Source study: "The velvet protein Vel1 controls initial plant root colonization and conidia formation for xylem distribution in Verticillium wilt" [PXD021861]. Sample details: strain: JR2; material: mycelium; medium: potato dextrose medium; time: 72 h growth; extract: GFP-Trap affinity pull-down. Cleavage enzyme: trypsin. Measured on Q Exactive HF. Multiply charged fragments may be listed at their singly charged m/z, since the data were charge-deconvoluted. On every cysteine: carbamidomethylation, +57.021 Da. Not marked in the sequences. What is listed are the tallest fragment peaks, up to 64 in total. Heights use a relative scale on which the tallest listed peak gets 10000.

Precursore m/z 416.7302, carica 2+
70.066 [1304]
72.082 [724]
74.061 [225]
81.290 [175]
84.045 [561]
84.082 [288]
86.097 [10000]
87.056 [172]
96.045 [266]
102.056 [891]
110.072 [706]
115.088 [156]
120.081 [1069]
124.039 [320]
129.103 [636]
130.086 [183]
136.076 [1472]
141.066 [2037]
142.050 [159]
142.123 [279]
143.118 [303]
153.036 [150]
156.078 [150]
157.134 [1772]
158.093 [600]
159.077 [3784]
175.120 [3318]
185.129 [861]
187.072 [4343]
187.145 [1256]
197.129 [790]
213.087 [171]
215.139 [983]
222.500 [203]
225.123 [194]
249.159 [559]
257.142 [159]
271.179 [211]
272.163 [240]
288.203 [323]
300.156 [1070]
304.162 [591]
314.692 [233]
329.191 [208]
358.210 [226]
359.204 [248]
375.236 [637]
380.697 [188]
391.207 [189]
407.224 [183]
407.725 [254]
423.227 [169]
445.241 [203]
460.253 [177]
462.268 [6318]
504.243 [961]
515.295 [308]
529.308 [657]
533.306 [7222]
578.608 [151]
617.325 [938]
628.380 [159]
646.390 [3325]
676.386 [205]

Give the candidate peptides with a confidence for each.
GELASSLR
Assignment confidence: 99%

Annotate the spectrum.
imm E-H2O 84.045 | imm L/I 86.097 | imm E 102.056 | int(LA-CO) 157.134 | y1-NH3 158.093 | a2 159.077 | y1 175.120 | int(LA) 185.129 | b2 187.072 | y2-NH3 271.179 | a3 272.163 | y2 288.203 | b3 300.156 | y6-H2O++ 314.692 | y3-NH3 358.210 | y3 375.236 | precursor-H2O++ 407.725 | y4-NH3 445.241 | y4 462.268 | y5-H2O 515.295 | y5 533.306 | y6-H2O 628.380 | y6 646.390